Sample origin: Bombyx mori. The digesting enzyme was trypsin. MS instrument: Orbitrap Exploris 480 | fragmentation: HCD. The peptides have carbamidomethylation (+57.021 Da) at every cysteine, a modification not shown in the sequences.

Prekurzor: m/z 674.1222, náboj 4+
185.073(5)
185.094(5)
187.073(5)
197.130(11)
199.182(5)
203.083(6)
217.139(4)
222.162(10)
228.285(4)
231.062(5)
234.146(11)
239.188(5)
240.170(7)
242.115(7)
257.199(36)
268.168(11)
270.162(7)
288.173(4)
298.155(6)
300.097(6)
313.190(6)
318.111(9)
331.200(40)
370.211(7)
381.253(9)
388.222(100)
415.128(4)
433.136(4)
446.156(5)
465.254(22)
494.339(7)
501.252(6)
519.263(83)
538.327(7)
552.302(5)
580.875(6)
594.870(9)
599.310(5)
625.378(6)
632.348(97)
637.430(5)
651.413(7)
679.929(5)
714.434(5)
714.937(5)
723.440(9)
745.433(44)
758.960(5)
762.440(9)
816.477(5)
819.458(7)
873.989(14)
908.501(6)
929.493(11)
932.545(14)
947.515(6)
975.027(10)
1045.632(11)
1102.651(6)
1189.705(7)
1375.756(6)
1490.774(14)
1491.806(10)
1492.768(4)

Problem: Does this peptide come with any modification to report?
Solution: Yes, this peptide has oxidation on W18.

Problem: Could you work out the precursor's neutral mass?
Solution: 2692.460 Da, where the mass equals 4 times (m/z − 1.00728).

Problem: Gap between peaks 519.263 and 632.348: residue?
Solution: With a residue mass of 113.084, leucine or isoleucine (L/I) matches the gap of 113.085.

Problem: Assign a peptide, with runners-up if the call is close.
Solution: KKPVALLMHGLLGSADDW(ox)LLMGPSK
Confidence in the match: almost certain, 99%

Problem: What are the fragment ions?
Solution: 234.146 [y2] | 331.200 [y3] | 388.222 [y4] | 519.263 [y5] | 632.348 [y6] | 745.433 [y7] | 947.515 [y8] | 257.199 [b2] | 538.327 [b10 2+] | 594.870 [b11 2+] | 651.413 [b12 2+] | 679.929 [b13 2+] | 723.440 [b14 2+] | 758.960 [b15 2+] | 816.477 [b16 2+] | 873.989 [b17 2+] | 975.027 [b18 2+] | 313.190 [y3-H2O] | 370.211 [y4-H2O] | 501.252 [y5-H2O] | 929.493 [y8-H2O] | 465.254 [y8-H2O 2+] | 239.188 [b2-H2O] | 240.170 [b2-NH3] | 714.434 [b14-H2O 2+] | 714.937 [b14-NH3 2+] | 185.094 [int(PS)] | 187.073 [int(AD)] | 197.130 [int(PV)] | 231.062 [int(DD)] | 242.115 [int(GPS)] | 268.168 [int(PVA)] | 318.111 [int(DW(ox))] | 381.253 [int(PVAL)] | 433.136 [int(DDW(ox))] | 494.339 [int(PVALL)] | 625.378 [int(PVALLM)]